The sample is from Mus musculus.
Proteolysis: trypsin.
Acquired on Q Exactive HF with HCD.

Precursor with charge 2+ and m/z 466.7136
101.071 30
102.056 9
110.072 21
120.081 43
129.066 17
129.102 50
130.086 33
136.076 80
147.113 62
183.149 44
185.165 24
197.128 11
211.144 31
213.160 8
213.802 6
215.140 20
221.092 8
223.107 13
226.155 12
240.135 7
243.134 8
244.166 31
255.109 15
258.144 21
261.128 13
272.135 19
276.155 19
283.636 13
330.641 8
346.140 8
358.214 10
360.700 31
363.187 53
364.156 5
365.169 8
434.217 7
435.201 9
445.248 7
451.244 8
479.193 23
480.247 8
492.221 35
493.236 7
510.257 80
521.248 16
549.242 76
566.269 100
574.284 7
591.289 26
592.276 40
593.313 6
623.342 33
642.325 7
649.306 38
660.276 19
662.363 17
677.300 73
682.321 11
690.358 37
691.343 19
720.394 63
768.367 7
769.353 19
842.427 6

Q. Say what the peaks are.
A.
- y1 +K, 147.113
- y2 +E, 276.155
- y4 +FG, 480.247
- y6 +CV, 682.321
- y7 +S, 769.353
- y1-H2O, 129.102
- y1-NH3, 130.086
- y2-H2O, 258.144
- a2, 223.107
- immonium E, 102.056
- immonium F, 120.081
- immonium Y, 136.076

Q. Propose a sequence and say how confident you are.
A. YSCVFGEK
Posterior probability: 98%
Competing matches: none
Probably co-isolated: DRYGGQPLFSEK (3+, m/z 466.23): b2 272.135, y3 363.187, b3 435.201, b4 492.221, y4 510.257, b5 549.242, y5 623.342, b6 677.300, y6 720.394